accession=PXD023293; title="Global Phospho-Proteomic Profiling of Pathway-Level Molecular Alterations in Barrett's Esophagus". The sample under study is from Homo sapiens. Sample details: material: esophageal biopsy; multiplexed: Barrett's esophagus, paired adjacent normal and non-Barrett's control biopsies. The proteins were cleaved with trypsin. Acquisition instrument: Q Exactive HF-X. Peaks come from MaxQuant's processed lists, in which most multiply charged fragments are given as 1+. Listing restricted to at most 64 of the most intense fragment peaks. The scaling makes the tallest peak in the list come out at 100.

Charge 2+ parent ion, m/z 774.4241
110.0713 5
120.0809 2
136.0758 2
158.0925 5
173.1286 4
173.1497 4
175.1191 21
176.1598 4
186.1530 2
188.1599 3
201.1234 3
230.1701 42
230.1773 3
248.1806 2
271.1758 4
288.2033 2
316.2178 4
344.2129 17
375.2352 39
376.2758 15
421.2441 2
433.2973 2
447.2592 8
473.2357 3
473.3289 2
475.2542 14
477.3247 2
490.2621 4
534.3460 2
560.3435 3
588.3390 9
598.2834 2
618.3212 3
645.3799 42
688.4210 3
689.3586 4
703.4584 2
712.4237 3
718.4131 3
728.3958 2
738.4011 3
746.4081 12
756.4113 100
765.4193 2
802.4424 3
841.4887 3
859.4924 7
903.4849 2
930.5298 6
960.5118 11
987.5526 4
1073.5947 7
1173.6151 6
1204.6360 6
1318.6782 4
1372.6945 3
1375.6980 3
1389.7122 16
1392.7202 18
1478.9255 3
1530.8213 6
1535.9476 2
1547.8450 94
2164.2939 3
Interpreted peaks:
m/z 158.0925: y1-NH3
m/z 175.1191: y1
m/z 230.1701: cleaved tag
m/z 271.1758: y2-NH3
m/z 288.2033: y2
m/z 316.2178: a1
m/z 344.2129: b1
m/z 375.2352: y3
m/z 447.2592: a2
m/z 473.2357: y4-NH3
m/z 475.2542: b2
m/z 490.2621: y4
m/z 560.3435: a3
m/z 588.3390: b3
m/z 618.3212: y6
m/z 689.3586: y7
m/z 718.4131: a5
m/z 728.3958: b5-H2O
m/z 746.4081: b5
m/z 765.4193: precursor-H2O²⁺
m/z 802.4424: y8
m/z 841.4887: b6-H2O
m/z 859.4924: b6
m/z 903.4849: y9
m/z 930.5298: b7
m/z 960.5118: y10
m/z 987.5526: b8
m/z 1073.5947: y11
m/z 1173.6151: b10
m/z 1204.6360: y12
m/z 1547.8450: precursor
Top hit: [TMT6plex]-NMLGTLAGAN[Deamidated]SLR
Probability: 99%
Also possible: n/a
PTMs: a TMT 6/10/11-plex tag on the N-terminus and deamidation on N10; Elemental formula: C62[13C]4H115N18[15N]O21S; Theoretical neutral mass: 1546.8340 Da; Error: -0.2 ppm; Share of listed intensity explained: 56%; Protein: Plakophilin-1 (PKP1, Q13835); Neutral mass: 1546.834 Da; Order taken from the database: none